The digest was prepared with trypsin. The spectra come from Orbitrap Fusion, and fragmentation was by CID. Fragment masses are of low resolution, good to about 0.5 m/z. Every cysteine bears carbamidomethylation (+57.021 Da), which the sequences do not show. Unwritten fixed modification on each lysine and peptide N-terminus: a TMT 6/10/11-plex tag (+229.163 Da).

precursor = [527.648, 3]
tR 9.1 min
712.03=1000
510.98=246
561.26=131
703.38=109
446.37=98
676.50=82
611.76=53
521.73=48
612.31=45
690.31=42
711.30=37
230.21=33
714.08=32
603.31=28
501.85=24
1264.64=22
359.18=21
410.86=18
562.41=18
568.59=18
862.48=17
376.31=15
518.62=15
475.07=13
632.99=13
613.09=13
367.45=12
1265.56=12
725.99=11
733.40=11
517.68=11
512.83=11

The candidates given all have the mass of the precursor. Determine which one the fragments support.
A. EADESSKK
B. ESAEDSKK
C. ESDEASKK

The peptide is ESDEASKK (C).

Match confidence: 0.99
Peak assignments: b1 at 359.18 | y1 at 376.31 | y4^2 or b2 at 446.37 | y5-H2O^2 at 501.85 | y5^2 at 510.98 | parent-H2O^3 at 521.73 | b3 at 561.26 | b3 13C at 562.41 | y7^2 at 611.76 | b4 at 690.31